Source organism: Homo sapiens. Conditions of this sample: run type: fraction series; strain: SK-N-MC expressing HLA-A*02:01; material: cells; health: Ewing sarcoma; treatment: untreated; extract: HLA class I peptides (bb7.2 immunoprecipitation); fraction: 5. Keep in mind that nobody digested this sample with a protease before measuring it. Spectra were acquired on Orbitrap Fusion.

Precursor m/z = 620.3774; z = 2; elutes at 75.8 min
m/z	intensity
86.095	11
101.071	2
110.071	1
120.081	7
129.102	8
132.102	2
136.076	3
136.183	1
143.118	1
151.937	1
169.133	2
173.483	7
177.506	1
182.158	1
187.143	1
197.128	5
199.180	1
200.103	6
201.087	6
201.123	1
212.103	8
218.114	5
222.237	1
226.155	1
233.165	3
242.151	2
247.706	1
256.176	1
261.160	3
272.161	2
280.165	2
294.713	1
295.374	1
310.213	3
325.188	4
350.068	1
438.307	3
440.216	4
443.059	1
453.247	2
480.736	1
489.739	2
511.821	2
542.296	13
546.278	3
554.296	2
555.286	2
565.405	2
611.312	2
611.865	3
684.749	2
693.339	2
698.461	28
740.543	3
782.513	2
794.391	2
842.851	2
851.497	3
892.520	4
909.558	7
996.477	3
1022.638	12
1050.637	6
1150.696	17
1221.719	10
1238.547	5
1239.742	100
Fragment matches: {"218.11": "y2 +QA", "542.30": "y5 +PNI", "851.50": "y8 +PVI", "261.16": "b2 +FL", "698.46": "b6", "909.56": "b8 +PN", "1022.64": "b9 +I", "511.82": "b9^2", "1150.70": "b10 +Q", "200.10": "y2-H2O", "201.09": "y2-NH3", "892.52": "b8-NH3", "233.17": "a2", "611.87": "precursor-NH3^2", "1239.74": "precursor", "310.21": "int PVI", "325.19": "int IPN", "438.31": "int LKPV", "453.25": "int PNIQ", "86.10": "imm(L/I)", "101.07": "imm(Q)", "120.08": "imm(F)"}
Interpretation: FLKPVIPNIQA [99%]
Chemical formula: C60H98N14O14; Theoretical neutral mass: 1238.7387 Da; Precursor error: +1.3 ppm; Cleavages seen: 6 of 10; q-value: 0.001; From protein: Protocadherin beta-11 (PCDHB11, Q9Y5F2); Residues: 766-776; Species: Homo sapiens